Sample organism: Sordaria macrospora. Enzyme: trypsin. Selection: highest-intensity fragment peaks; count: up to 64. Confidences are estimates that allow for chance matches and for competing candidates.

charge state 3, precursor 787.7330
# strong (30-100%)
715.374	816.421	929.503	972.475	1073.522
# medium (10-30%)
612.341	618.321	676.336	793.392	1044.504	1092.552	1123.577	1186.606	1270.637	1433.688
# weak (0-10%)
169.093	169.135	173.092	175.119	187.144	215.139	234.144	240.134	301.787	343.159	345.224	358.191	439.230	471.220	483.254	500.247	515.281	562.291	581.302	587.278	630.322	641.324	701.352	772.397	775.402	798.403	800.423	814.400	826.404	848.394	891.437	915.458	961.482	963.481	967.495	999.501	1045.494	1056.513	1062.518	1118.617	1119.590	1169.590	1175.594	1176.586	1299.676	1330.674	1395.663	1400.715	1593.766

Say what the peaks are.
234.144 y2, 500.247 y4, 587.278 y5, 814.400 y7, 915.458 y8, 972.475 y9, 1073.522 y10, 1186.606 y11, 1299.676 y12, 1400.715 y13, 173.092 b2, 515.281 b5, 701.352 b7, 848.394 b8, 961.482 b9, 1062.518 b10, 1175.594 b11, 1056.513 y10-NH3, 1169.590 y11-NH3, 1044.504 b10-H2O, 1045.494 b10-NH3, 715.374 b14-NH3++, 187.144 LT-CO internal, 215.139 LT internal

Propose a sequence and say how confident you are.
TAKDVADM(+15.99)LTLLTGTNLSHESK
Chance of being right: 0.90
Probable co-eluting peptide: AAEQAGIKPAADFYITPGSEGIR (3+), giving 175.119 y1, 345.224 y3, 471.220 b5, 618.321 y6, 641.324 b7, 816.421 y8, 929.503 y9, 1123.577 b12, 1270.637 b13